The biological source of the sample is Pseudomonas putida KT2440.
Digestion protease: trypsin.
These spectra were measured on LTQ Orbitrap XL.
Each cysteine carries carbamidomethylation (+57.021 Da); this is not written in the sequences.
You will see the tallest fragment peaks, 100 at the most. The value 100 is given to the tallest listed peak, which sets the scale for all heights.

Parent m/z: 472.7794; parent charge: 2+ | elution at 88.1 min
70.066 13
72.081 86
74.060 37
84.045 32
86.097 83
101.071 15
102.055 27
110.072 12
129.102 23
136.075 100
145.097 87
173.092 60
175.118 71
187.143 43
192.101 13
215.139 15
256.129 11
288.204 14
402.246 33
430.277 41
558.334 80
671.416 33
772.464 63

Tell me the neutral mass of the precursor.
(m/z − 1.00728) × 2 = 943.544 Da.

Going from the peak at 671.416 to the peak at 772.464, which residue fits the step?
With a residue mass of 101.048, threonine (T) matches the gap of 101.048.

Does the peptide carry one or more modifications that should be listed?
No, none to report.

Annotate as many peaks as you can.
175.118 = y1 +R, 430.277 = y4 +ALA, 558.334 = y5 +Q, 671.416 = y6 +L, 772.464 = y7 +T, 173.092 = b2 +TA, 256.129 = b3-H2O, 74.060 = a1, 145.097 = a2, 187.143 = internal TL-CO, 215.139 = internal TL, 84.045 = imm(Q-NH3), 86.097 = imm(L/I), 101.071 = imm(Q)

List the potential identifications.
TATLQALAR
Posterior probability: 99%

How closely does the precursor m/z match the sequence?
Theoretical m/z = 472.7798, thus error = -0.9 ppm.